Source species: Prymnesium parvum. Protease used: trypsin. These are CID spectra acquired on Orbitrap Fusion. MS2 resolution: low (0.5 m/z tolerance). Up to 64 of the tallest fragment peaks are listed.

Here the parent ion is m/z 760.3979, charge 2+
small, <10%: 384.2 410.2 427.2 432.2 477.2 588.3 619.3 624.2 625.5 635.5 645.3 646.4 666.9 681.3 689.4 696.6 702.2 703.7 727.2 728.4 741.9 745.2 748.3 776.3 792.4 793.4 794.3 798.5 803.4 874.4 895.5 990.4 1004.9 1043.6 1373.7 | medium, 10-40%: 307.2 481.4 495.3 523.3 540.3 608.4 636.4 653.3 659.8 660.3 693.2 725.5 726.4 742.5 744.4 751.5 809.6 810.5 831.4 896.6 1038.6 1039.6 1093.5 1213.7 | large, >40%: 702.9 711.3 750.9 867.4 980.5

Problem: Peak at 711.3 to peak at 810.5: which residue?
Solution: The peaks are 99.2 apart, matching valine (V) with residue mass 99.1.

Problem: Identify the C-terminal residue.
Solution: K (lysine).

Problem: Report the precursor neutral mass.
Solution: Taking the proton mass 1.00728 off the m/z and then multiplying by 2 gives 1518.781 Da.

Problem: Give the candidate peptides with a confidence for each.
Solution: LGANAILGVSM[Oxidation]AVC[Carbamidomethyl]K [near certain]

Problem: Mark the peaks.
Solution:
m/z 307.2: y2
m/z 410.2: b5-NH3
m/z 427.2: b5
m/z 477.2: y4
m/z 523.3: b6-NH3
m/z 540.3: b6
m/z 624.2: y5
m/z 625.5: a7
m/z 635.5: b7-H2O
m/z 636.4: b7-NH3
m/z 653.3: b7
m/z 711.3: y6
m/z 751.5: precursor-H2O 2+
m/z 793.4: y7-NH3
m/z 809.6: b9
m/z 810.5: y7
m/z 867.4: y8
m/z 896.6: b10
m/z 980.5: y9
m/z 1043.6: b11
m/z 1093.5: y10
m/z 1213.7: b13
m/z 1373.7: b14